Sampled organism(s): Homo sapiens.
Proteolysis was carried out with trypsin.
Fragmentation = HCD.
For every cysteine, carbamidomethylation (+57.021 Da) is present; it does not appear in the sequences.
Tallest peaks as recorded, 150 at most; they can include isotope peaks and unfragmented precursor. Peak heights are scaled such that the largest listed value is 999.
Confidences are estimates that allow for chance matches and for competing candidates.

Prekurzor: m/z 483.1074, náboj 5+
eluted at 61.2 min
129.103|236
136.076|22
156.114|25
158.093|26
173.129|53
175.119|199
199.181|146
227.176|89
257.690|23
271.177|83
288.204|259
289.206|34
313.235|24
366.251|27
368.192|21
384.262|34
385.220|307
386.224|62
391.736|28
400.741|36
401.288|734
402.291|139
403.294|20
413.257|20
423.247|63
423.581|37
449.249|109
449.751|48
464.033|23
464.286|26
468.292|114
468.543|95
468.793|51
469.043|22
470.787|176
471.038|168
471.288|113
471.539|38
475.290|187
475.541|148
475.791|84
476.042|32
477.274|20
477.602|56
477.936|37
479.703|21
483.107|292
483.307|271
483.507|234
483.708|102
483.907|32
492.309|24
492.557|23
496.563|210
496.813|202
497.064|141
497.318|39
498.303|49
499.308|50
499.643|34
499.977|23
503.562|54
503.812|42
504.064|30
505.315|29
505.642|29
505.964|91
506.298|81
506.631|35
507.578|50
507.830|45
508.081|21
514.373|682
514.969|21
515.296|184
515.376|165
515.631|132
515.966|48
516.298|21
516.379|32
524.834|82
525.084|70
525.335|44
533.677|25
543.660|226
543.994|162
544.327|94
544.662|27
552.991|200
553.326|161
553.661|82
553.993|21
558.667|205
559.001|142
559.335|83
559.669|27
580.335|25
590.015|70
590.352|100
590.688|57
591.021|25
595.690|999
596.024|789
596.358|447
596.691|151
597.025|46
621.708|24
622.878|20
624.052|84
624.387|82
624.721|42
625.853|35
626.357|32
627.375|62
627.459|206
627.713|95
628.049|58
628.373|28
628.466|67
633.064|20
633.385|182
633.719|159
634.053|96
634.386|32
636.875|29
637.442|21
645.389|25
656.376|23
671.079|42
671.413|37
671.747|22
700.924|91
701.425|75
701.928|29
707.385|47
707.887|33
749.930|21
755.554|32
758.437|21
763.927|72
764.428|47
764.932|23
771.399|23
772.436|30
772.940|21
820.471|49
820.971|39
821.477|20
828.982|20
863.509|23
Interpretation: RLDIAGRDITRYLIKLLLLR - 99%
PTMs: none
Molecular formula: C110H195N33O27
Share of listed intensity explained: 62%
Protein: Actin-related protein 2 (ACTR2, P61160)
Position in protein: 181-200
Species: Homo sapiens
Interpreted peaks: {"595.690": "b15^3+", "596.024": "b15^3+ M+1", "401.288": "y3", "514.373": "y4", "596.358": "b15^3+ M+2", "385.220": "b3", "483.107": "precursor^5+", "483.307": "precursor^5+ M+1", "288.204": "y2", "483.507": "precursor^5+ M+2", "627.459": "y5", "552.991": "b14^3+", "175.119": "y1", "515.296": "b13^3+", "633.385": "b16^3+", "515.376": "y4 M+1", "553.326": "b14^3+ M+1", "633.719": "b16^3+ M+1", "596.691": "b15^3+ M+3", "199.181": "int. LI-CO", "402.291": "y3 M+1", "515.631": "b13^3+ M+1", "449.249": "b8^2+", "483.708": "precursor^5+ M+3", "634.053": "b16^3+ M+2", "227.176": "int. LI", "271.177": "y2-NH3", "553.661": "b14^3+ M+2", "763.927": "b13-NH3^2+", "423.247": "b11^3+", "386.224": "b3 M+1", "477.602": "b12^3+", "498.303": "b4", "820.471": "b14-NH3^2+", "449.751": "b8^2+ M+1", "515.966": "b13^3+ M+2", "707.385": "b12-NH3^2+", "764.428": "b13-NH3^2+ M+1", "671.079": "b17^3+", "820.971": "b14-NH3^2+ M+1", "671.413": "b17^3+ M+1", "477.936": "b12^3+ M+1", "423.581": "b11^3+ M+1", "625.853": "b11-NH3^2+", "384.262": "y3-NH3", "289.206": "y2 M+1", "707.887": "b12-NH3^2+ M+1", "634.386": "b16^3+ M+3", "755.554": "y6", "626.357": "b11-NH3^2+ M+1", "772.436": "b13^2+", "391.736": "b7^2+", "158.093": "y1-NH3", "257.690": "y4^2+", "764.932": "b13-NH3^2+ M+2", "136.076": "Y immonium", "671.747": "b17^3+ M+2", "479.703": "precursor-NH3^5+", "368.192": "b3-NH3", "553.993": "b14^3+ M+3", "772.940": "b13^2+ M+1", "516.298": "b13^3+ M+3", "828.982": "b14^2+", "821.477": "b14-NH3^2+ M+2", "403.294": "y3 M+2"}